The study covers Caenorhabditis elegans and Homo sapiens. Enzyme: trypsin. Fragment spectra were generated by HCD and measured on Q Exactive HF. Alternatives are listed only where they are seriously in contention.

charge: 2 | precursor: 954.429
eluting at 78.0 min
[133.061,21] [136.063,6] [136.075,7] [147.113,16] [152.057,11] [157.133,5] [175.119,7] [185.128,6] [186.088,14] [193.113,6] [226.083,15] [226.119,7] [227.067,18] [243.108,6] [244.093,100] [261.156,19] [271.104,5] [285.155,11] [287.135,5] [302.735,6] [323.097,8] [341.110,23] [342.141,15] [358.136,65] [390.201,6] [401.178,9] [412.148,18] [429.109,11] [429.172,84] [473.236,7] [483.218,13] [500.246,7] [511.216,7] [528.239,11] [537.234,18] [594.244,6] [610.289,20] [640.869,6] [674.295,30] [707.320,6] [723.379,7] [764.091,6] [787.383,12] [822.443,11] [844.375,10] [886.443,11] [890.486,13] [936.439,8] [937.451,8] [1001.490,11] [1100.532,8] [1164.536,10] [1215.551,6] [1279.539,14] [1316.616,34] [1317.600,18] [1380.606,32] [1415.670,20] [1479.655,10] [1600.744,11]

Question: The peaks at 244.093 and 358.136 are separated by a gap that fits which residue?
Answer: The spacing comes out at 114.043. That corresponds to asparagine (N), residue mass 114.043.

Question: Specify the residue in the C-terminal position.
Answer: K (lysine).

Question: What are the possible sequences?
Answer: DQNAVTDYDVLHM[+15.9949]ENK, almost certain

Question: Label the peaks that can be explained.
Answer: b2 at 244.09; b4 at 429.17; b3 at 358.14; y11-CH4SO at 1316.62; y11 at 1380.61; y5 at 674.30; b3-NH3 at 341.11; y2 at 261.16; b2-NH3 at 227.07; y4 at 537.23; b4-NH3 at 412.15; y1 at 147.11; b2-H2O at 226.08; NA internal at 186.09; y10 at 1279.54; y6 at 787.38; y8 at 1001.49; y7 at 886.44; NAV internal at 285.16; y7-CH4SO at 822.44; b5 at 528.24; y12 at 1479.66; y9 at 1164.54; a4 at 401.18; y9-CH4SO at 1100.53; b5-NH3 at 511.22; y6-CH4SO at 723.38; y4-CH4SO at 473.24; a5 at 500.25; Y immonium at 136.08; QN internal at 243.11; y3 at 390.20